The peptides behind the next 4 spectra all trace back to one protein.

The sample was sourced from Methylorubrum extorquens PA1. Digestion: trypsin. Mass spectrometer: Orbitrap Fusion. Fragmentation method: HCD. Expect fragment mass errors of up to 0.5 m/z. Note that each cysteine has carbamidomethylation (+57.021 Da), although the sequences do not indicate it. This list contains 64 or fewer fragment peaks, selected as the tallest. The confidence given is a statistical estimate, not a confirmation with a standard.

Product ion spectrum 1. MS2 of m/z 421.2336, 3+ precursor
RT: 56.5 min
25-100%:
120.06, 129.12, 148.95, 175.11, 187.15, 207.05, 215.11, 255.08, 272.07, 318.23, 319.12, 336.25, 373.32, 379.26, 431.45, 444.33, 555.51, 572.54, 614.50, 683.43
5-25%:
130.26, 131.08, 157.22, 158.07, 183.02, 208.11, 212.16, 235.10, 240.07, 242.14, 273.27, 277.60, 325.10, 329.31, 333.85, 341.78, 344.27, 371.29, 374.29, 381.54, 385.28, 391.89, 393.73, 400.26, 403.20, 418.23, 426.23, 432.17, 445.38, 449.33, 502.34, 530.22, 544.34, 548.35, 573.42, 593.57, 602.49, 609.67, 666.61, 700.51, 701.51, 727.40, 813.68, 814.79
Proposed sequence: SFTLIQQATPR
Confidence: high, 99%
Fragment annotation: y1 at 175.11 | y2 at 272.07 | y3 at 373.32 | y3 2+ at 187.15 | y4 at 444.33 | y5 at 572.54 | y6 at 700.51 | y7 at 813.68 | b2 at 235.10 | b3 at 336.25 | b4 at 449.33 | y1-H2O at 157.22 | b3-H2O at 318.23 | a2 at 207.05 | b10 2+ or b5-H2O at 544.34 | immonium F at 120.06 | y3 M+1 at 374.29 | y5 M+1 at 573.42

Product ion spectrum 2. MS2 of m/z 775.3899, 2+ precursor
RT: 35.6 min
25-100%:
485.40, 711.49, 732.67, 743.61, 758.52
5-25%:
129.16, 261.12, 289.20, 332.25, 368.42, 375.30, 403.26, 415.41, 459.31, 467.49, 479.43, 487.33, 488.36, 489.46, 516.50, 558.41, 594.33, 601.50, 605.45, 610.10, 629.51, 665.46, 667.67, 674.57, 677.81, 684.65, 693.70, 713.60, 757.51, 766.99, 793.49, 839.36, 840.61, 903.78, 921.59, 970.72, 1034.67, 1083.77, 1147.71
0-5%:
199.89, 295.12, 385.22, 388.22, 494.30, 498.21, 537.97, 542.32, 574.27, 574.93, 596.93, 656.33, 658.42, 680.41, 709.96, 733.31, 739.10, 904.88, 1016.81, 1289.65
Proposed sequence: MAEALIQKADAM[+15.9949]GGK
Confidence: high, 99%
Fragment annotation: y3 at 261.12 | y5 at 479.43 | y6 at 594.33 | y7 at 665.46 | y8 at 793.49 | y9 at 921.59 | y10 at 1034.67 | y11 at 1147.71 | y12 2+ at 610.10 | y14 2+ at 709.96 | b3 at 332.25 | b4 at 403.26 | b5 at 516.50 | b6 at 629.51 | b7 at 757.51 | b12 at 1289.65 | y1-H2O at 129.16 | b4-H2O at 385.22 | a4 at 375.30 | a6 at 601.50

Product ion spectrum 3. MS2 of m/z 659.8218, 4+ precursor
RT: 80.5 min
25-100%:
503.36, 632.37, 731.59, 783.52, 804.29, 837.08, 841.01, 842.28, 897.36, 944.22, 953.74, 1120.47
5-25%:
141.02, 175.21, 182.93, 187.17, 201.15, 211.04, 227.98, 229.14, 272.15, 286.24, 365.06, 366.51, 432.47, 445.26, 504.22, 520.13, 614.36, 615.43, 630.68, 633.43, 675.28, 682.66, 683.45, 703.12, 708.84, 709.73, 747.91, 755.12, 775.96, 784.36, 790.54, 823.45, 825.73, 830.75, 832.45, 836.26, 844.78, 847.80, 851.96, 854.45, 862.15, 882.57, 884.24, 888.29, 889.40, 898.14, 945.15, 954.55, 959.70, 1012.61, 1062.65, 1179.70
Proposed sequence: INGLDTHYMYRDVVDIVEACPR
Confidence: high, 99%
Fragment annotation: y1 at 175.21 | y2 at 272.15 | y3 at 432.47 | y4 at 503.36 | y5 at 632.37 | y6 at 731.59 | y6 2+ at 366.51 | y8 at 959.70 | y14 2+ at 862.15 | y16 3+ at 675.28 | y17 2+ at 1062.65 | y18 2+ at 1120.47 | b6 at 614.36 | b15 2+ at 897.36 | b16 2+ at 953.74 | y4 M+1 at 504.22 | y5 M+1 at 633.43

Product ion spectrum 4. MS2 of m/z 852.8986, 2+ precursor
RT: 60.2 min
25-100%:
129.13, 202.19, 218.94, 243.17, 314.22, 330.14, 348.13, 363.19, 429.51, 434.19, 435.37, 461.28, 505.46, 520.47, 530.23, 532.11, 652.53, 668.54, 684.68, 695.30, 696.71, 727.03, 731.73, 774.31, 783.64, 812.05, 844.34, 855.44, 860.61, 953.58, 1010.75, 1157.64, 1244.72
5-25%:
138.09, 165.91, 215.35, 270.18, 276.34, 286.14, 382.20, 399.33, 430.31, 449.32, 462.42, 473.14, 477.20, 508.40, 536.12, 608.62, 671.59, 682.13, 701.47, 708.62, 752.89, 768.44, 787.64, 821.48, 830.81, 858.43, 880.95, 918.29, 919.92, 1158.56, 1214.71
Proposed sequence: LEAM[+15.9949]SFGVADYAASTR
Confidence: high, 99%
Fragment annotation: y2 at 276.34 | y3 at 363.19 | y4 at 434.19 | y5 at 505.46 | y6 at 668.54 | y7 at 783.64 | y9 at 953.58 | y10 at 1010.75 | y11 at 1157.64 | y12 at 1244.72 | y13 2+ at 696.71 | b2 at 243.17 | b3 at 314.22 | b4 at 461.28 | b6 at 695.30 | b5-H2O at 530.23 | a2 at 215.35 | a3 at 286.14 | precursor-H2O 2+ at 844.34 | b4 M+1 at 462.42 | y11 M+1 at 1158.56

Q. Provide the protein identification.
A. CoA ester lyase (mclA, P71503).

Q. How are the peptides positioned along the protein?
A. SFTLIQQATPR (2-12), INGLDTHYMYRDVVDIVEACPR (77-98), LEAMSFGVADYAASTR (158-173), MAEALIQKADAMGGK (310-324).

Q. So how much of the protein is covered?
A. Residues covered: 64; residues in the protein: 324; coverage: 20%.